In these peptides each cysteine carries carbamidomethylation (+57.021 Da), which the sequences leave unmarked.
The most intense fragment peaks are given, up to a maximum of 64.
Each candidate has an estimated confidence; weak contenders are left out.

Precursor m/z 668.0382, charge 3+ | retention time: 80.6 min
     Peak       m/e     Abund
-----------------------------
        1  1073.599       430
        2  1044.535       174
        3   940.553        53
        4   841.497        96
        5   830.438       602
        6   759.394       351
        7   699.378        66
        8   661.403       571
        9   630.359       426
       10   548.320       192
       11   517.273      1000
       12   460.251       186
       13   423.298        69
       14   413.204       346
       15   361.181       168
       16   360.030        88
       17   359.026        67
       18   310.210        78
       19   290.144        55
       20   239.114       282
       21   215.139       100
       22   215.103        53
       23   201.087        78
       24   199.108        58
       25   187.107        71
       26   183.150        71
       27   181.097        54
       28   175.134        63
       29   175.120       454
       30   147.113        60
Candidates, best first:
#1 THPIVLPTVDVAELGVADR, 99%
Precursor mass error: +1.6 ppm
Share of listed intensity explained: 92%
Order taken from the database: T1-H2, P3-V5, P7-V9
Peaks accounted for: 517.273 y5, 830.438 y8, 661.403 b6, 175.120 y1, 1073.599 b10, 630.359 y6, 759.394 y7, 413.204 int. PTVD, 239.114 b2, 548.320 b5, 460.251 y4, 1044.535 y10, 361.181 y3, 841.497 b8-18, 201.087 int. AE, 310.210 int. PIV, 187.107 int. VD-28, 423.298 int. PIVL, 199.108 int. PT, 290.144 y2, 181.097 y3(2+), 215.103 int. VD, 940.553 b9-18

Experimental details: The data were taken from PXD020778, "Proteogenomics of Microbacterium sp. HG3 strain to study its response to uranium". In terms of species, the sample is from Microbacterium sp. Sample conditions: strain: HG3. Digestion: trypsin. Acquisition was done on Q Exactive HF.